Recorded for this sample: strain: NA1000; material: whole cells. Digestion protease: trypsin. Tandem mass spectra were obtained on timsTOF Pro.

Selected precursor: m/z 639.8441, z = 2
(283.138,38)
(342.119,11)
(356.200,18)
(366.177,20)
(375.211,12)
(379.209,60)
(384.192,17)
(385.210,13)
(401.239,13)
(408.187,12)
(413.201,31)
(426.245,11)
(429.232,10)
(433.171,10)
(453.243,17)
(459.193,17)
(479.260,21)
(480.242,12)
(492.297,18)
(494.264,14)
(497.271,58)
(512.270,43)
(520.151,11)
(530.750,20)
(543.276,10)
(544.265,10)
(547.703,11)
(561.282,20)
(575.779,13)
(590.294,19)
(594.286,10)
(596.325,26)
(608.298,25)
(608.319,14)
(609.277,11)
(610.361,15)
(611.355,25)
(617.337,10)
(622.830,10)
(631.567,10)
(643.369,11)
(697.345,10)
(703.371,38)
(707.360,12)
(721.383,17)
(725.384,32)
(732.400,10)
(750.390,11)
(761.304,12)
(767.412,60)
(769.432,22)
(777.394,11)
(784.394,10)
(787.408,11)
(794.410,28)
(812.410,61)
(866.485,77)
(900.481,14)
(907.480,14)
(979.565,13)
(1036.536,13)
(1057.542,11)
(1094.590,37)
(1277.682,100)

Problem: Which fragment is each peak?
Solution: y3 = 379.209, a4 = 385.210, b4 = 413.201, y4 = 492.297, b5-H2O = 494.264, b5 = 512.270, y10(2+) = 596.325, y6-NH3 = 750.390, y6 = 767.412, b7 = 787.408, y7 = 866.485, b8 = 900.481, y8 = 979.565, y9 = 1094.590

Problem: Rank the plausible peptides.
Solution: SPDLVQFIFGR (very strong)

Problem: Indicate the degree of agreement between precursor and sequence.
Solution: The calculated m/z comes out at 639.8457, for an error of -2.5 ppm.

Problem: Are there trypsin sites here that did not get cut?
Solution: None were missed.

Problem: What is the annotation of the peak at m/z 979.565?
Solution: Assignment for m/z 979.565: y8, i.e. the last 8 residues (LVQFIFGR), charge 1+.